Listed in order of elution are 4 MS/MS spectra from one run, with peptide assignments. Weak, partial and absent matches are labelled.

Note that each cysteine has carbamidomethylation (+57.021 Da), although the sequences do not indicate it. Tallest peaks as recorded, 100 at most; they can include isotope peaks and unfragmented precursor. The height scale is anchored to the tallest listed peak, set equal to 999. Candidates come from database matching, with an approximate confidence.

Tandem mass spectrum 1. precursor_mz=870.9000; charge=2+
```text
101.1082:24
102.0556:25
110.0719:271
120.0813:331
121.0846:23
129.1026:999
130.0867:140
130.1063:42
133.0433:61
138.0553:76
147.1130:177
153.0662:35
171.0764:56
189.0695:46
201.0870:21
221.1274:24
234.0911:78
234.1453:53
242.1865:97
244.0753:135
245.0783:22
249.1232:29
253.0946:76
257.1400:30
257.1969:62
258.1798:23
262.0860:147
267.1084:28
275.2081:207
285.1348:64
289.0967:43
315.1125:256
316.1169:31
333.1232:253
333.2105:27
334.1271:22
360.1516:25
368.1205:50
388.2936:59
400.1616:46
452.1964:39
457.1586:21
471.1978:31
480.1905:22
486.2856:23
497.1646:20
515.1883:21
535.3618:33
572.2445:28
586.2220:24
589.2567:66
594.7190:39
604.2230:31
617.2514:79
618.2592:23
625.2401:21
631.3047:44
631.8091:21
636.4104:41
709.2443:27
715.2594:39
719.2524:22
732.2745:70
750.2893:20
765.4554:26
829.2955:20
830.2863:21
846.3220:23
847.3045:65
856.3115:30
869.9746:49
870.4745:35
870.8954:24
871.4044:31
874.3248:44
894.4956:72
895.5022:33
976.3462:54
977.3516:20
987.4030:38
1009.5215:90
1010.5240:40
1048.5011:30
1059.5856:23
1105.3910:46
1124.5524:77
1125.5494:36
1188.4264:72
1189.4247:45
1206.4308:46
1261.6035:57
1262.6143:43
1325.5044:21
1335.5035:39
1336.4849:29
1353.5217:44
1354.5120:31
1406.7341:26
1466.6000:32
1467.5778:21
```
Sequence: CTAFHDN[+0.9840]EETFLKK
Est. probability: 0.99
Stretches of unproven order: C1-T2
Peak identities: imm. K at 101.11, imm. E at 102.06, imm. H at 110.07, imm. F at 120.08, imm. F 13C at 121.08, y1-H2O at 129.10, y1-NH3 at 130.09, y1-H2O 13C at 130.11, a1 at 133.04, y1 at 147.11, internal TF-CO at 221.13, a2 at 234.09, internal LK at 242.19, b2-H2O at 244.08, internal N[+0.9840]E at 245.08, internal TF at 249.12, internal HD at 253.09, internal FH-CO at 257.14, y2-H2O at 257.20, y2-NH3 at 258.18, b2 at 262.09, y2 at 275.21, internal FH at 285.13, b3-H2O at 315.11, b3-H2O 13C at 316.12, b3 at 333.12, b3 13C at 334.13, internal HDN[+0.9840] at 368.12, y3 at 388.29, internal FHD at 400.16, a4 at 452.20, internal AFHD at 471.20, b4 at 480.19, internal HDN[+0.9840]E at 497.16, internal FHDN[+0.9840] at 515.19, y4 at 535.36, a5 at 589.26, b10-H2O++ at 594.72, b5 at 617.25, b5 13C at 618.26, y10++ at 631.30, y10++ 13C at 631.81, y5 at 636.41, b6 at 732.27, y6 at 765.46, b7-H2O at 829.30, b7-NH3 at 830.29, b7 at 847.30, precursor++ at 870.90, precursor++ 13C at 871.40, y7 at 894.50, y7 13C at 895.50, b8 at 976.35, b8 13C at 977.35, y8 at 1009.52, y8 13C at 1010.52, b9 at 1105.39, y9 at 1124.55, y9 13C at 1125.55, b10-H2O at 1188.43, b10-H2O 13C at 1189.42, b10 at 1206.43, y10 at 1261.60, y10 13C at 1262.61, a11 at 1325.50, b11-H2O at 1335.50, b11-NH3 at 1336.48, b11 at 1353.52, b12 at 1466.60

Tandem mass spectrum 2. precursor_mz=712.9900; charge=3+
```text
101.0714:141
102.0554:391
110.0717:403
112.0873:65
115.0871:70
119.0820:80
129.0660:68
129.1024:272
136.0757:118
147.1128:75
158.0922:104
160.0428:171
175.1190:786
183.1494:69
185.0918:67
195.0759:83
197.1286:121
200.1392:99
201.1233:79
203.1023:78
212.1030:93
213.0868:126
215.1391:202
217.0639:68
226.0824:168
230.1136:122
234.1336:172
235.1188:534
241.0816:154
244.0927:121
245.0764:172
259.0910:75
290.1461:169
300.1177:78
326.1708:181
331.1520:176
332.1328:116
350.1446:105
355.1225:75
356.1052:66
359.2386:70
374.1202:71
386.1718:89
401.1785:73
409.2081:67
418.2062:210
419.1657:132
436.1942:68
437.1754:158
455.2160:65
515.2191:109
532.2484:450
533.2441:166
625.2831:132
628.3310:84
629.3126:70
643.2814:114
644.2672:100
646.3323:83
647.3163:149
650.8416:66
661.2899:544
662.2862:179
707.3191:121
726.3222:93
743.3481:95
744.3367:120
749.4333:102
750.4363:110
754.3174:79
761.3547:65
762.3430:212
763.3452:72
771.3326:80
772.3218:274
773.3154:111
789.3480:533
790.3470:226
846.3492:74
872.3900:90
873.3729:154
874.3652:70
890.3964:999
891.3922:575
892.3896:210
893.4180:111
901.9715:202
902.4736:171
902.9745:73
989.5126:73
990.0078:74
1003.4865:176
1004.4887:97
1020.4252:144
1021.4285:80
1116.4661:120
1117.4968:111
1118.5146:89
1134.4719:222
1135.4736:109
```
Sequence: HPN[+0.9840]SPLDEENLTQENQDR
Est. probability: 0.90
Stretches of unproven order: H1-P2, P5-L6
Peak identities: imm. Q at 101.07, imm. E at 102.06, imm. H at 110.07, imm. R-NH3 at 112.09, y1-NH3 at 158.09, y1 at 175.12, internal SP at 185.09, internal LT-H2O at 197.13, internal TQ-H2O at 212.10, internal PN[+0.9840] at 213.09, internal LT at 215.14, internal EN-H2O at 226.08, internal TQ at 230.11, b2 at 235.12, internal EE-H2O at 241.08, internal EN at 244.09, internal DE at 245.08, internal EE at 259.09, y2 at 290.15, internal PN[+0.9840]S at 300.12, internal PLD at 326.17, y5++ at 331.15, b3-H2O at 332.13, b3 at 350.14, internal DEE at 374.12, y6-H2O++ at 386.17, y3-NH3 at 401.18, y3 at 418.21, b4-H2O at 419.17, b4 at 437.18, internal PLDE at 455.22, y4-NH3 at 515.22, y4 at 532.25, internal PN[+0.9840]SPLD at 625.28, y5-H2O at 643.28, y5-NH3 at 644.27, b6 at 647.32, y5 at 661.29, b7-H2O at 744.34, b7 at 762.34, b7 13C at 763.35, y6-H2O at 771.33, y6-NH3 at 772.32, y6 at 789.35, y6 13C at 790.35, y7-H2O at 872.39, b8-H2O at 873.37, b8-NH3 at 874.37, y7 at 890.40, y7 13C at 891.39, y7 13C2 at 892.39, y8 at 1003.49, y8 13C at 1004.49, b9 at 1020.43, b9 13C at 1021.43, b10-H2O at 1116.47, b10 at 1134.47, b10 13C at 1135.47

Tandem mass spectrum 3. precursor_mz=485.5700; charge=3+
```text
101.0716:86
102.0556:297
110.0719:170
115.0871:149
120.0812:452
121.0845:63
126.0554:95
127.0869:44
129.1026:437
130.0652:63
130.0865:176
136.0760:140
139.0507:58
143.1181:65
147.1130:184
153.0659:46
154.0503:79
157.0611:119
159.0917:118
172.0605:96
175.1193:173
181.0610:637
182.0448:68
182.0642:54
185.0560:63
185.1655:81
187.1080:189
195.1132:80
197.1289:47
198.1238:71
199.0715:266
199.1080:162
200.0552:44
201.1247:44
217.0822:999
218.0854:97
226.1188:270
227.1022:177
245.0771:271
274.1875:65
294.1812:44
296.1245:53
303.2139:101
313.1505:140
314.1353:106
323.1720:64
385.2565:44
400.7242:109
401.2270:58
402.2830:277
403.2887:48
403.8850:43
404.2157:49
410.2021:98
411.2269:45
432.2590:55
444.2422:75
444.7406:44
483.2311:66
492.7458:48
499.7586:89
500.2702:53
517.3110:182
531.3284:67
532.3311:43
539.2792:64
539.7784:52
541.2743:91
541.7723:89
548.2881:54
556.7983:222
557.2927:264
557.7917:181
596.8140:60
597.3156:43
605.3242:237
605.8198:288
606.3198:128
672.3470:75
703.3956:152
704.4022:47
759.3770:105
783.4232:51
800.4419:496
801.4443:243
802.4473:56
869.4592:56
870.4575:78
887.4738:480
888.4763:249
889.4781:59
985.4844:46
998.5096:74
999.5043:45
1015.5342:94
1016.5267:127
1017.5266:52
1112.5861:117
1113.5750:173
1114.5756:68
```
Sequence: DEPPQ[+0.9840]SPWDRVK
Est. probability: 0.55
Runners-up: DEPPQSPWDRVK isolated at M+1 (confidence 0.45)
A deamidated peptide is hard to tell from a heavier isotope of the unmodified one.
Peak identities, taking the likeliest candidate: imm. E at 102.06, y1-H2O at 129.10, y1-NH3 at 130.09, y1 at 147.11, imm. W at 159.09, internal PP at 195.11, internal EP-CO at 199.11, a2 at 217.08, a2 13C at 218.09, internal EP at 227.10, b2 at 245.08, a3 at 314.14, y3-NH3 at 385.26, y6++ at 400.72, y6++ 13C at 401.23, y3 at 402.28, y3 13C at 403.29, y10+++ at 404.22, y7++ at 444.24, y7++ 13C at 444.74, y8-H2O++ at 499.76, y4 at 517.31, y9-H2O++ at 548.29, y9++ at 557.29, y9++ 13C at 557.79, y10-H2O++ at 596.81, y10-H2O++ 13C at 597.32, y10++ at 605.82, y10++ 13C at 606.32, y5 at 703.40, y5 13C at 704.40, y6-NH3 at 783.42, y6 at 800.44, y6 13C at 801.44, y6 13C2 at 802.45, y7-H2O at 869.46, y7-NH3 at 870.46, y7 at 887.47, y7 13C at 888.48, y7 13C2 at 889.48, y8-H2O at 998.51, y8-H2O 13C at 999.50, y8 at 1016.53, y8 13C at 1017.53, y9 at 1113.58, y9 13C at 1114.58

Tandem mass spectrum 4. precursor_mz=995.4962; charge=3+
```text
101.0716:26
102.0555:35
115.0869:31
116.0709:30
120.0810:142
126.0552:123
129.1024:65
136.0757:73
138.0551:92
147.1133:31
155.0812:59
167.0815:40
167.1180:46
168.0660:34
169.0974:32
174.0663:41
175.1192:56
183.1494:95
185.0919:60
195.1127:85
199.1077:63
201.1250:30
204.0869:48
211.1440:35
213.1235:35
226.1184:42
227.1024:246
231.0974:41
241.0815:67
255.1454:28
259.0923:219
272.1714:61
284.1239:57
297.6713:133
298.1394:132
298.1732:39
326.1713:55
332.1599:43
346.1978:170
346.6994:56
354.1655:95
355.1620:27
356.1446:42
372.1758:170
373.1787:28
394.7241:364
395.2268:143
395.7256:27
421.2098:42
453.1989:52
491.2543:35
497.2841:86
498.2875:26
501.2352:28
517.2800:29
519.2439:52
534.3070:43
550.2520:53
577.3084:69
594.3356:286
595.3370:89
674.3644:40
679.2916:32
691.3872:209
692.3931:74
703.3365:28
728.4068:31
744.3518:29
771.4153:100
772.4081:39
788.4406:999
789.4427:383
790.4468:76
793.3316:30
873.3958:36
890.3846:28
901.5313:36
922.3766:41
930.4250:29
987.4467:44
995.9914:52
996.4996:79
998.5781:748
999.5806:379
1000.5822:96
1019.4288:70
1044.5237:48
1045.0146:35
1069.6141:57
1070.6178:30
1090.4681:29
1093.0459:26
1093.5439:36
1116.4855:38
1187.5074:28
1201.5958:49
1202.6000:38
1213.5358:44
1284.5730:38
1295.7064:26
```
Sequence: EEIFPSPPPPPEEEGGPEAPIPPPPQPR
Est. probability: 0.99
Stretches of unproven order: P5-P7, P9-G16, P17-E18, P25-Q26
Peak identities: imm. Q at 101.07, a1 at 102.06, imm. F at 120.08, internal GP at 155.08, internal PS-H2O at 167.08, internal PP-CO at 167.12, internal AP at 169.10, y1 at 175.12, internal PI-CO at 183.15, internal PS at 185.09, internal PP at 195.11, internal PE-CO at 199.11, internal PI at 211.14, internal PQ at 226.12, internal PE at 227.10, a2 at 231.10, b2-H2O at 241.08, y2-NH3 at 255.15, b2 at 259.09, y2 at 272.17, internal GPE at 284.12, y5++ at 297.67, internal PEA at 298.14, y5++ 13C at 298.17, internal FPS at 332.16, y6++ at 346.20, y6++ 13C at 346.70, b3-H2O at 354.17, internal GPEA at 355.16, internal PEE at 356.14, b3 at 372.18, b3 13C at 373.18, y7++ at 394.72, y7++ 13C at 395.23, y7++ 13C2 at 395.73, internal PPPE at 421.21, internal PPEE at 453.20, y4 at 497.28, y4 13C at 498.29, b4-H2O at 501.24, internal PPPPQ at 517.28, b4 at 519.24, internal PPPEE at 550.25, y5-NH3 at 577.31, y5 at 594.34, y5 13C at 595.34, y6-NH3 at 674.36, internal PPPEEE at 679.29, y6 at 691.39, y6 13C at 692.39, y7-NH3 at 771.42, y7 at 788.44, y7 13C at 789.44, y7 13C2 at 790.45, y8 at 901.53, y9 at 998.58, y9 13C at 999.58, y9 13C2 at 1000.58, y20++ at 1044.52, y10 at 1069.61, y10 13C at 1070.62, y21++ at 1093.05, y21++ 13C at 1093.54, y12 at 1295.71

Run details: Species: Homo sapiens. Sample conditions: material: PBMC culture supernatant; treatment: inflammatory stimulation plus dexamethasone; method: Q Exactive LC-MS/MS. Fragmentation was done with HCD.